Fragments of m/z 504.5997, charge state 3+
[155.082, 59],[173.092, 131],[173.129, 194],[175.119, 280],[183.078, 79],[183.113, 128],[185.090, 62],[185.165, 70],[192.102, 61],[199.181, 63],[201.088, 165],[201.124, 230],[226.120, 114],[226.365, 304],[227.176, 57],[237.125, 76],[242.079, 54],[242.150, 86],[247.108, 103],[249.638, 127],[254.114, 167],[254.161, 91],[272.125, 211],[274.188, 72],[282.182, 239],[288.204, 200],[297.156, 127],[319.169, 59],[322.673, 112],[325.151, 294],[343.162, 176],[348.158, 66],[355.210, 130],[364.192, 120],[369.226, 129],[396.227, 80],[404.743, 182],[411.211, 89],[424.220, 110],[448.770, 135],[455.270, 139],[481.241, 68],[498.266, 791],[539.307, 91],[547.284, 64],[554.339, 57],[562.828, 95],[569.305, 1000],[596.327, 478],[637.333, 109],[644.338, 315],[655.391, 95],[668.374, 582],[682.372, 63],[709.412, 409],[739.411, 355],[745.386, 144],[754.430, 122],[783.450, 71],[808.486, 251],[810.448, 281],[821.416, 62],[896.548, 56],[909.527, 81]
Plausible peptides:
#1 GSDQEVIQTGKPPR | highly likely, 90%
Molecular formula: C63H106N20O23
Theoretical neutral mass: 1510.7740 Da
Order taken from the database: G1-Q4, E5-V6, G10-K11
Marked peaks: 175.12 y_1+ | 448.77 y_8++ | 369.23 y_3+ | 655.39 y_6+ | 562.83 y_10++ | 254.16 y_2-H2O+ | 783.45 y_7+ | 554.34 y_5+ | 242.08 b_3-H2O+
Probable second peptide in the scan: VTVLGHVQR, charge 2, m/z 504.80; its peaks: 201.12 b_2+ | 539.31 y_4+ | 596.33 y_5+ | 709.41 y_6+ | 808.49 y_7+ | 909.53 y_8+

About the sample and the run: The sample is from Homo sapiens. The sample: strain: MCF7; material: cells; extract: pan-14-3-3 immunoprecipitation. Proteins were digested with trypsin. Instrument = Orbitrap Exploris 480; fragmentation = HCD.